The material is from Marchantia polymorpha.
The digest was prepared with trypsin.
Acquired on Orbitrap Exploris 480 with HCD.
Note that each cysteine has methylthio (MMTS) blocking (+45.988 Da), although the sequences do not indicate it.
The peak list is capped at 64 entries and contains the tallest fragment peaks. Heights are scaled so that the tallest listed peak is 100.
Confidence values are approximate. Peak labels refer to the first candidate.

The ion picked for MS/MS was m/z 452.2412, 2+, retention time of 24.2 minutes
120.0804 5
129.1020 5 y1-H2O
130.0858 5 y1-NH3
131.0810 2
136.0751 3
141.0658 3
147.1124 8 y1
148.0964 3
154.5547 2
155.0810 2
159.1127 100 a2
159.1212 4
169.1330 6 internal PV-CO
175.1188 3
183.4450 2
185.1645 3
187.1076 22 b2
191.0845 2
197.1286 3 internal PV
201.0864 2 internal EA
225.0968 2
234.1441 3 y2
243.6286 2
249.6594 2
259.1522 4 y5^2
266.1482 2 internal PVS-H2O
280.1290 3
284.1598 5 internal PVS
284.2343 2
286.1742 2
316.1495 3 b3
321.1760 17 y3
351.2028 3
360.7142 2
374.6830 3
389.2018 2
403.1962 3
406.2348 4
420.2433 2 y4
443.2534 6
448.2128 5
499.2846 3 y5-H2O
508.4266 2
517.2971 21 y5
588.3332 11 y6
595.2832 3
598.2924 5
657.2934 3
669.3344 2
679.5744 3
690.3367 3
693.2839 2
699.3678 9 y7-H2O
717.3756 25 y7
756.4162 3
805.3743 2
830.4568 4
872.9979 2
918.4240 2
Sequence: SVEAPVSSK [99%]
Modifications: none
Chemical formula: C38H66N10O15
Calculated mass: 902.4709 Da
Precursor mass error: -3.4 ppm
Bond coverage: 7 of 8
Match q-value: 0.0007
From protein: Uncharacterized protein (AXG93_3556s1030, A0A176WJB8)
Position in protein: 934-942
Precursor neutral mass: 902.468 Da
Order taken from the database: S1-V2